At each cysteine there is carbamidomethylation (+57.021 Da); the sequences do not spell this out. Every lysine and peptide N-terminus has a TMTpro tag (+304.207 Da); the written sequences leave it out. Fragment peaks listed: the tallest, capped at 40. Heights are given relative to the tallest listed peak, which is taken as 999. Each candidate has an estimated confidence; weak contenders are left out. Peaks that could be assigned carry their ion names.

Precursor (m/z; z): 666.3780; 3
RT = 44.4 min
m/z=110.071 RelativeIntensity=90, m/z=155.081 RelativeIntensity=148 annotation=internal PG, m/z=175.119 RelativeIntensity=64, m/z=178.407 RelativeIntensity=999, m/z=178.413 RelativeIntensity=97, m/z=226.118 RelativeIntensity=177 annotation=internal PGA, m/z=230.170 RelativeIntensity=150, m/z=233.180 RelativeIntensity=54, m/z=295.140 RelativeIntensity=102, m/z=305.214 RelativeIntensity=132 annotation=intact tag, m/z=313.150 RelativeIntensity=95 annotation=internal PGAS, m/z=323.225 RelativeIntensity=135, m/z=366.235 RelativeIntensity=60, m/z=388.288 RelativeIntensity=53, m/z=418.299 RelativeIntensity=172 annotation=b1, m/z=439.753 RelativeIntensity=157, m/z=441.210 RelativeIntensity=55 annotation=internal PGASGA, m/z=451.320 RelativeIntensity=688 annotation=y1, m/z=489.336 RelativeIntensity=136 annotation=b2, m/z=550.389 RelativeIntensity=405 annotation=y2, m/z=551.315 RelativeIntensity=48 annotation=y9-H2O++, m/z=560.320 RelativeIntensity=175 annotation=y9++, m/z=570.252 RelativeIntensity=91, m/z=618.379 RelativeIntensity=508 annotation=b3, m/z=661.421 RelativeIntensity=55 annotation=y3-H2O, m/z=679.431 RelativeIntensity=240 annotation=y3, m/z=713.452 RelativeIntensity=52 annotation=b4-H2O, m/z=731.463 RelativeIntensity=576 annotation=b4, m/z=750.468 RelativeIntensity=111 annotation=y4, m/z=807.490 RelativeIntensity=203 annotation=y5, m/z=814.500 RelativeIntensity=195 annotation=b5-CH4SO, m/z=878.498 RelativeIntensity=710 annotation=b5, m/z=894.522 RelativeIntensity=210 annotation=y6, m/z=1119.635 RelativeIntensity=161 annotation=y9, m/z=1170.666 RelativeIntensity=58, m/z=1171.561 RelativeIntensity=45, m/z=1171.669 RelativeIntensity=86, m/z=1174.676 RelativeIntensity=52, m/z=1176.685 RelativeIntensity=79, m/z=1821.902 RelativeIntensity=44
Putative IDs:
1. IAELM[+15.9949]PGASGAEVK, 0.99
Modifications: oxidation on M5
Chemical formula: C75[13C]14H151N17[15N]4O27S
Calculated monoisotopic mass: 1996.1160 Da
Precursor error: -1.9 ppm
Matched intensity: 68%
Bond coverage: 11 of 13
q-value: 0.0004
Protein match: 26S proteasome regulatory subunit 8 (PSMC5, P62195)
Protein positions: 347-360
Organism: Homo sapiens
Order not shown by the fragments: P6-A8

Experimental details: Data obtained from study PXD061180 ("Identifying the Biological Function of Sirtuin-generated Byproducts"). The sample was obtained from Homo sapiens. Sample conditions: strain: HCT116; material: cell lysate; extract: soluble fraction after 48-58 °C heat gradient; multiplexed treatments: water control, O-acetyl-ADP-ribose, ADP-ribose, nicotinamide, NAD, AMP (1 mM each). Peptides were produced with trypsin as the protease. Fragmentation by HCD; spectra measured on Orbitrap Fusion Lumos.